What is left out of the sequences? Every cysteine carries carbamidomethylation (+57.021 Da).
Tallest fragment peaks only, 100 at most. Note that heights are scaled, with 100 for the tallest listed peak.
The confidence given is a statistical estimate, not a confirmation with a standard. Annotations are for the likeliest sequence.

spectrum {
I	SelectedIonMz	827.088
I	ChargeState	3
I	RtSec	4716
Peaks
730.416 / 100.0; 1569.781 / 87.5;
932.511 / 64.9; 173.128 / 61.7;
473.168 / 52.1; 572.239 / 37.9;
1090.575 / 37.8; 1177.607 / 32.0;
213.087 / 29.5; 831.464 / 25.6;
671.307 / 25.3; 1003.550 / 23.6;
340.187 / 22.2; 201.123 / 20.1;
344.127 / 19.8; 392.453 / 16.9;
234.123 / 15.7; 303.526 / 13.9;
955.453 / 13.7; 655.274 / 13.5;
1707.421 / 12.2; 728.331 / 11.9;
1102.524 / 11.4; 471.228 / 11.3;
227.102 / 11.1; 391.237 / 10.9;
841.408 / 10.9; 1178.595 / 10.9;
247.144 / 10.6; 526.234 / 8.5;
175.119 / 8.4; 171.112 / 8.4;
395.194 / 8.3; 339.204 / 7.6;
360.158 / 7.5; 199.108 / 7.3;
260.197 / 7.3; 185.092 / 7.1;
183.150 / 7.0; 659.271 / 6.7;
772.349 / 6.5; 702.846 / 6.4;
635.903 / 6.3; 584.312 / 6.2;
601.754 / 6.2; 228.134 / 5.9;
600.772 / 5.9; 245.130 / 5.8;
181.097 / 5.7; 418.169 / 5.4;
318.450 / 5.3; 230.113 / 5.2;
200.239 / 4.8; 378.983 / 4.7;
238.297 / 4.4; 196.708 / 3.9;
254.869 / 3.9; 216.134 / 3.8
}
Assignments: y6 730.416; y8 932.511; a2 173.128; internal-PDME 473.168; internal-PDMEV 572.239; y10 1090.575; y11 1177.607; internal-PD 213.087; y7 831.464; internal-PDMEVV 671.307; y9 1003.550; internal-PEL 340.187; b2 201.123; internal-PDM 344.127; b6-18 655.274; internal-PELM 471.228; internal-PE 227.102; y3 391.237; b5-18 526.234; internal-GL 171.112; b4-18 395.194; internal-MEV 360.158; internal-TP 199.108; y2 260.197; internal-PD-28 185.092; b7 772.349; internal-PELML 584.312; internal-LN 228.134; internal-LM 245.130; internal-TP-18 181.097
Best candidate: SLPDMEVVGLNFSSATTPELMLK - 0.90
PTMs: none
Explained intensity: 69%
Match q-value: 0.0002

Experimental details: This one is from Schistosoma mansoni. Experimental condition: material: esophageal fragment; time: adult, 45 days after mouse infection. Peptides were generated by digestion with trypsin.